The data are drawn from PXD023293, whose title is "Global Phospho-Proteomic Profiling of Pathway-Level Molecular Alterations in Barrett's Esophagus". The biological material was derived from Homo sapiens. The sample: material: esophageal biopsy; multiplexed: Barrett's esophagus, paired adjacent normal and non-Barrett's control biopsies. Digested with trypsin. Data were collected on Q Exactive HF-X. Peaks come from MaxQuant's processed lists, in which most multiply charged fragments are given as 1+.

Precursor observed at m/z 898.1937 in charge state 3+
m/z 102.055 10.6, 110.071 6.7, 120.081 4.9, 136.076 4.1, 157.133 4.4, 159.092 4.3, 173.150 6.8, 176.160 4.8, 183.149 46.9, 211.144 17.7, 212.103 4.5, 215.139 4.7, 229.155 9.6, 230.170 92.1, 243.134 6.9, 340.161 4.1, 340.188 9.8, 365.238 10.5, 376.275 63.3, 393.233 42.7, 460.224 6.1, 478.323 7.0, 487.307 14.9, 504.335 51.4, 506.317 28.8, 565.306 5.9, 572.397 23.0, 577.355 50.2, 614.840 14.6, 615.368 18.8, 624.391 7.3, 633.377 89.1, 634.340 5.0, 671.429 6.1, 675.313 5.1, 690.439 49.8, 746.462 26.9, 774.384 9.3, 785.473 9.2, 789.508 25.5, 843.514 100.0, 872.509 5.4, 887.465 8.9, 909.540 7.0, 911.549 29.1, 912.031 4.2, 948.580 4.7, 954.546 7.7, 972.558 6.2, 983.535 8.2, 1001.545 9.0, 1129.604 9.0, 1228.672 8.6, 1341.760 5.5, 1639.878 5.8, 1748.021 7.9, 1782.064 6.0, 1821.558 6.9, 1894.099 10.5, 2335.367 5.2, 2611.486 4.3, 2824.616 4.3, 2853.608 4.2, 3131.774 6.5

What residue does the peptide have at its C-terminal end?
K, that is, lysine.

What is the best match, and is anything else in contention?
1. (tmt)-TNILNSEQVIVEVLPNQPVK(tmt) (99%)

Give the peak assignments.
102.06 = imm E | 230.17 = cleaved tag | 376.28 = y1 | 572.40 = y3 | 671.43 = b4 | 785.47 = b5 | 872.51 = b6 | 911.55 = y6 | 954.55 = y15++ | 983.54 = b7-H2O | 1001.55 = b7 | 1129.60 = b8 | 1228.67 = b9 | 1341.76 = b10

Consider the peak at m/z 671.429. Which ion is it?
You are looking at b4 at m/z 671.429, which corresponds to the first 4 residues (TNIL), charge 1+.

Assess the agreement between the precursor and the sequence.
With a calculated m/z of 898.1932, the error comes to +0.6 ppm.

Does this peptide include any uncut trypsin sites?
Zero missed sites.

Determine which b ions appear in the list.
b4, b5, b6, b7, b8, b9 and b10.